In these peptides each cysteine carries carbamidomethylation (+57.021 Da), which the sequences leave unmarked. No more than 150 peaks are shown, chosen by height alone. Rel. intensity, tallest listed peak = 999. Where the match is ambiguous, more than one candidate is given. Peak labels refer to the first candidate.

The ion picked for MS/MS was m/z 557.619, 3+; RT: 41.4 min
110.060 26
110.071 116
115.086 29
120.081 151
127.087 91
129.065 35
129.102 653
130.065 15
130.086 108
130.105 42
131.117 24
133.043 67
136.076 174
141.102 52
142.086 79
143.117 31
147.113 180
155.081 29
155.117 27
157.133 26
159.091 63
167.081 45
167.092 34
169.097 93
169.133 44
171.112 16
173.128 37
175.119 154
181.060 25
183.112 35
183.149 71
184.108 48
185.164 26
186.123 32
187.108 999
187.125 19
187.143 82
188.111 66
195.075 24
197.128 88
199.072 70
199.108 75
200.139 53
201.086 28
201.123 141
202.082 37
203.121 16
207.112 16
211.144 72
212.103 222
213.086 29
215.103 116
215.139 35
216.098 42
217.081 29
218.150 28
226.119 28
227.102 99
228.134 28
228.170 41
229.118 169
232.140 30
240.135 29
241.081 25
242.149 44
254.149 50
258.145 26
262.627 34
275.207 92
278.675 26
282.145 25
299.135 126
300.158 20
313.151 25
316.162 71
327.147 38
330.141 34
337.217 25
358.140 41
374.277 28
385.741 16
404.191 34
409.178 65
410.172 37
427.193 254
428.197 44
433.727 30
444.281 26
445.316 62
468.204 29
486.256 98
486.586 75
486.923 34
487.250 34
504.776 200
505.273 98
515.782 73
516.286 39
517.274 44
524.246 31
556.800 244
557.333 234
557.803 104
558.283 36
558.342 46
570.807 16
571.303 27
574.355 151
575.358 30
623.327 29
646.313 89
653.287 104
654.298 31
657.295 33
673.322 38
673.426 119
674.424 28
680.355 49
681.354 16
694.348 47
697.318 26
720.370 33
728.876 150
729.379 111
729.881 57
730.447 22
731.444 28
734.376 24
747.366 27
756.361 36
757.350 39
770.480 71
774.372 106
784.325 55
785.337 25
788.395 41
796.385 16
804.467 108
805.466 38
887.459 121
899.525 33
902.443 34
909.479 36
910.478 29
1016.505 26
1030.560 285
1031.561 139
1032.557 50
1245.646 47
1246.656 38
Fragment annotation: 147.113 is y1 | 275.207 is y2 | 374.277 is y3 | 445.316 is y4 | 574.355 is y5 | 673.426 is y6 | 337.217 is y6^2 | 804.467 is y7 | 1030.560 is y9 | 515.782 is y9^2 | 1245.646 is y11 | 623.327 is y11^2 | 680.355 is y12^2 | 728.876 is y13^2 | 486.256 is y13^3 | 215.103 is b2 | 129.102 is y1-H2O | 130.086 is y1-NH3 | 278.675 is y5-H2O^2 | 570.807 is y10-H2O^2 | 571.303 is y10-NH3^2 | 720.370 is y13-NH3^2 | 187.108 is a2 | 282.145 is internal VEA-H2O | 299.135 is internal PNS | 300.158 is internal VEA | 313.151 is internal SQP | 330.141 is internal NSQ | 358.140 is internal PEM | 427.193 is internal PNSQ | 524.246 is internal PNSQP | 653.287 is internal PNSQPE | 657.295 is internal PEMVEA | 130.105 is y1-H2O 13C | 188.111 is a2 13C | 428.197 is internal PNSQ 13C | 486.586 is y13^3 13C | 486.923 is y13^3 13C2 | 516.286 is y9^2 13C | 575.358 is y5 13C | 674.424 is y6 13C | 729.379 is y13^2 13C | 729.881 is y13^2 13C2 | 805.466 is y7 13C | 1031.561 is y9 13C | 1032.557 is y9 13C2 | 1246.656 is y11 13C
Matches:
1. DVPNSQPEMVEAVKK: 99%
Elemental formula: C71H119N19O25S
Calculated mass: 1669.8345 Da
Bond coverage: 11 of 14
Organism: Homo sapiens

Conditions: The material is from Homo sapiens. Sample conditions: strain: LN308 glioblastoma cell line; material: conditioned medium (secretome); medium: serum-free DMEM; extract: ethanol-precipitated proteins, tryptic digest. Digestion of the proteins employed trypsin. Fragment spectra were generated by HCD and measured on Q Exactive.